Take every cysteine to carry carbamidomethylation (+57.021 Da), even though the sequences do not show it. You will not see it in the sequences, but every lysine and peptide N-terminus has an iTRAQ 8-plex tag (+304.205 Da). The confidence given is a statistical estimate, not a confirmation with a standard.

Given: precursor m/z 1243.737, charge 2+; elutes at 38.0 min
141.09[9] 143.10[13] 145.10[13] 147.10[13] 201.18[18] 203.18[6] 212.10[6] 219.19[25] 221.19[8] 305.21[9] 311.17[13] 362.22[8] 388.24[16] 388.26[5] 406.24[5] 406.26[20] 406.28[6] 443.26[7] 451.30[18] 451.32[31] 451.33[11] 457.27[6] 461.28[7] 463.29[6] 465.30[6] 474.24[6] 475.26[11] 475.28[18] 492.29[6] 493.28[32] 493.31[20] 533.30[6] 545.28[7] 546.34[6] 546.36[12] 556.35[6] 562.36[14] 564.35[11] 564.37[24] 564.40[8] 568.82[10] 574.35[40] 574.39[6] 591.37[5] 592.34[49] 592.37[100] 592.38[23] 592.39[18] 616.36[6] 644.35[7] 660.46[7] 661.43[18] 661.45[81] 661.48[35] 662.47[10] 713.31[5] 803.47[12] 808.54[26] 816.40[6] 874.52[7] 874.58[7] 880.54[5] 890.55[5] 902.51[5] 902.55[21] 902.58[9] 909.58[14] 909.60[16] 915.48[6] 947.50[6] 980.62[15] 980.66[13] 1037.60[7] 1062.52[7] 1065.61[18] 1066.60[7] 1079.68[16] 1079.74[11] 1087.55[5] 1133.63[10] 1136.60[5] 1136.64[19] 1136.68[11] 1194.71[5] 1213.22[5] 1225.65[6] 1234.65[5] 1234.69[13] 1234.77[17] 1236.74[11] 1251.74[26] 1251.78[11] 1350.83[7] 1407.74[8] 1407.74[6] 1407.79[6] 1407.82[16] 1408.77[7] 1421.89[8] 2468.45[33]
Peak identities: 451.32 = y1; 564.40 = y2; 661.45 = y3; 808.54 = y4; 909.58 = y5; 980.62 = y6; 1079.68 = y7; 1194.71 = y8; 1251.74 = y9; 406.26 = b1; 493.28 = b2; 592.37 = b3; 803.47 = b5; 902.55 = b6; 1065.61 = b7; 1136.64 = b8; 1407.74 = b11; 475.28 = b2-H2O; 574.35 = b3-H2O; 465.30 = a2; 564.37 = a3; 1037.60 = a7; 1234.69 = precursor-H2O++; 311.17 = internal VPN; 474.24 = internal PNVY; 305.21 = cleaved tag
Interpretation: TSVPNVYAVGDVATFPLK
Conf.: very strong
Also possible: none
Calculated mass: 2485.4042 Da
Bonds covered: 16 of 17
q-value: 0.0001
Organism: Arachis hypogaea

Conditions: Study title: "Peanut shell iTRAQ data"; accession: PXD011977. The sample was obtained from Arachis hypogaea. Conditions of this sample: run type: fraction series; material: shell; extract: high-pH reversed-phase peptide fraction; itraq channels: mixed treatment conditions. Proteins were proteolysed with trypsin. The mass spectrometer was TripleTOF 5600.